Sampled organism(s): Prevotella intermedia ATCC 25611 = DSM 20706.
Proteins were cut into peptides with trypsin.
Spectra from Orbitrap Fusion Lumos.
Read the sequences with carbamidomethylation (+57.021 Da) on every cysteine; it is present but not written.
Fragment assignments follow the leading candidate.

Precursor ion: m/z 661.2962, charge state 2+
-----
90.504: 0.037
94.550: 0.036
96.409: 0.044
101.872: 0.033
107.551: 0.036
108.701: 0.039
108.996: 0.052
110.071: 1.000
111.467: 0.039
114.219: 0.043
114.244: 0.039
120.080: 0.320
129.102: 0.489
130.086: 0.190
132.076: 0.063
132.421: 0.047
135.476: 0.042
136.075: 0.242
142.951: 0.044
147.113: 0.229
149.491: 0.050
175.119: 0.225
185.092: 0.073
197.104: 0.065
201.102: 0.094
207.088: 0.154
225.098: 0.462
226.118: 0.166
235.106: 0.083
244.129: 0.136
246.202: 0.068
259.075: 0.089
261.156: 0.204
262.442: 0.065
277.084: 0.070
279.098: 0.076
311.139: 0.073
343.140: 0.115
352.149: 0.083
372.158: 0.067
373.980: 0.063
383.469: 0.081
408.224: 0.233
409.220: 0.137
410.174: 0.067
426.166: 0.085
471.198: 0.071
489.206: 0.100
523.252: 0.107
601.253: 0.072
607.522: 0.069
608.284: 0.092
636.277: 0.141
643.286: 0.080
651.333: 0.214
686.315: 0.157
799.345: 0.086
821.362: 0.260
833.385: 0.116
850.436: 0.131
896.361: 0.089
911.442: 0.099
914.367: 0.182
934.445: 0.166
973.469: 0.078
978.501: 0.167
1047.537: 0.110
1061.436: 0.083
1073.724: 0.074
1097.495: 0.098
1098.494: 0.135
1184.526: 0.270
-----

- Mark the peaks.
  147.113 -> y1; 261.156 -> y2; 408.224 -> y3; 523.252 -> y4; 686.315 -> y5; 833.385 -> y6; 1097.495 -> y8; 1184.526 -> y9; 225.098 -> b2; 489.206 -> b4; 636.277 -> b5; 799.345 -> b6; 914.367 -> b7; 1061.436 -> b8; 129.102 -> y1-18; 130.086 -> y1-17; 244.129 -> y2-17; 207.088 -> b2-18; 471.198 -> b4-18; 896.361 -> b7-18; 197.104 -> a2; 608.284 -> a5; 279.098 -> int YD; 311.139 -> int YF; 352.149 -> int STY; 426.166 -> int FYD; 110.071 -> imm H; 120.080 -> imm F; 136.075 -> imm Y

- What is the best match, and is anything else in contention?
  HSTYFYDFNK (0.99)